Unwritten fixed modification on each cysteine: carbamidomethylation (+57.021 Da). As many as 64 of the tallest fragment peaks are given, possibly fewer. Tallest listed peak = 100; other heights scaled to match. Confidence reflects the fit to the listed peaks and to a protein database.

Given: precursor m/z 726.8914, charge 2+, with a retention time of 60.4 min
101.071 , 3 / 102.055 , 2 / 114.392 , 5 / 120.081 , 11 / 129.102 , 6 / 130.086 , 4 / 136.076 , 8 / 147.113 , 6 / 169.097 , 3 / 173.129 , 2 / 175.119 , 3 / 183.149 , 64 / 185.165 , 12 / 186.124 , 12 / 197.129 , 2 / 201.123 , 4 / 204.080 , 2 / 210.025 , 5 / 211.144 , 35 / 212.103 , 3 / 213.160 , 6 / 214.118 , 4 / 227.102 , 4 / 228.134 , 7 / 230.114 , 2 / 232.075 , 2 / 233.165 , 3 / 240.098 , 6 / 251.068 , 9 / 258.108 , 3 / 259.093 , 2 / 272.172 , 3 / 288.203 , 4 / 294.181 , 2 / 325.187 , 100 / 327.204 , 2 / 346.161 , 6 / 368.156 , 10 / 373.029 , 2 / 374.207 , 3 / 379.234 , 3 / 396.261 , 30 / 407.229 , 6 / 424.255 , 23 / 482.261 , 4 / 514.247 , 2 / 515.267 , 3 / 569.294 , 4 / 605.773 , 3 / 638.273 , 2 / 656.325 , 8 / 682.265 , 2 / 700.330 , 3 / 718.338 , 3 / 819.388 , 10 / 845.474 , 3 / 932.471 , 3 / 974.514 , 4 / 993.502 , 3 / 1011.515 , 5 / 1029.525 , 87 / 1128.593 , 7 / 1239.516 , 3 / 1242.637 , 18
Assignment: PINVPIYSSSTFK - almost certain, 99%
Chemical formula: C68H105N15O20; Precursor error: +1.5 ppm; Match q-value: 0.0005; Protein's organism: Porites lobata; Order taken from the database: P1-I2, S10-T11
Ion assignments: 120.081 -> immonium F, 129.102 -> y1-H2O, 130.086 -> y1-NH3, 136.076 -> immonium Y, 147.113 -> y1, 183.149 -> a2, 186.124 -> int(NV-CO), 197.129 -> int(VP), 211.144 -> b2, 214.118 -> int(NV), 228.134 -> int(IN), 294.181 -> y2, 325.187 -> b3, 327.204 -> int(INV), 374.207 -> int(PIY), 396.261 -> a4, 407.229 -> b4-NH3, 424.255 -> b4, 482.261 -> y4, 515.267 -> y9++, 569.294 -> y5, 656.325 -> y6, 819.388 -> y7, 932.471 -> y8, 1011.515 -> y9-H2O, 1029.525 -> y9, 1128.593 -> y10, 1242.637 -> y11

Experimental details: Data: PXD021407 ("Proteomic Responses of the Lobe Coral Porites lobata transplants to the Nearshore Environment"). The biological material was derived from Porites lobata. Sample conditions: material: coral fragment; extract: host S9 post-mitochondrial protein fraction, tryptic digest. Digested with trypsin. The instrument was Q Exactive, and the fragmentation method was HCD.